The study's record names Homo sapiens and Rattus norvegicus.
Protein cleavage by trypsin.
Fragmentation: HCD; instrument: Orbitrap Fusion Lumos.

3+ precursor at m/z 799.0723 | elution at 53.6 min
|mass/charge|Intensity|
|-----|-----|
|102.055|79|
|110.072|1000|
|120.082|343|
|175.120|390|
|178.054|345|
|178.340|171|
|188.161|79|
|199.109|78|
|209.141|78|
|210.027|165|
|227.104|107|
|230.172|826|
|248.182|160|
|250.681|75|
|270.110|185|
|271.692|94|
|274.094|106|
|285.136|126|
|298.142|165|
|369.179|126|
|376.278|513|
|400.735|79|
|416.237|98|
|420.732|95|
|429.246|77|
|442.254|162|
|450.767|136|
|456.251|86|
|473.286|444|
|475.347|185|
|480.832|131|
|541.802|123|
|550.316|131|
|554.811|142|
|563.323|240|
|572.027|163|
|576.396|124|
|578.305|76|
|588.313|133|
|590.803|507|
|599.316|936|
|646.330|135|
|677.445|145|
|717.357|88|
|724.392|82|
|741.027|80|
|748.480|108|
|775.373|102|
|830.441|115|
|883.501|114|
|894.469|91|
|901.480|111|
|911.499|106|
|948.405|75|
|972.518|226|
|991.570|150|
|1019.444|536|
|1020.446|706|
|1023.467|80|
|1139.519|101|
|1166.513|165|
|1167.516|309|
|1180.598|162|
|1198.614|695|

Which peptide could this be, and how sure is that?
#1 (tmt)-RREEGAPGDPEAALEDNLAR [90%]

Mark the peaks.
- y1, 175.120
- y4, 473.286
- y5, 588.313
- y6, 717.357
- y7, 830.441
- y8, 901.480
- y9, 972.518
- y11, 1198.614
- b2++, 271.692
- b4++, 400.735
- b5++, 429.246
- b8++, 541.802
- b9++, 599.316
- b5-NH3++, 420.732
- b6-NH3, 911.499
- b9-NH3, 1180.598
- b9-NH3++, 590.803
- internal PGD, 270.110
- internal PEA, 298.142
- internal PEAA, 369.179
- imm(E), 102.055
- intact tag, 230.172

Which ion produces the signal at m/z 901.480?
m/z 901.480 is assigned as y8, that is, the last 8 residues (ALEDNLAR), charge 1+.

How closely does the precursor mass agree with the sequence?
theoretical_mz=799.0770; error=-5.8 ppm.

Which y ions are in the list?
y1, y4, y5, y6, y7, y8, y9 and y11.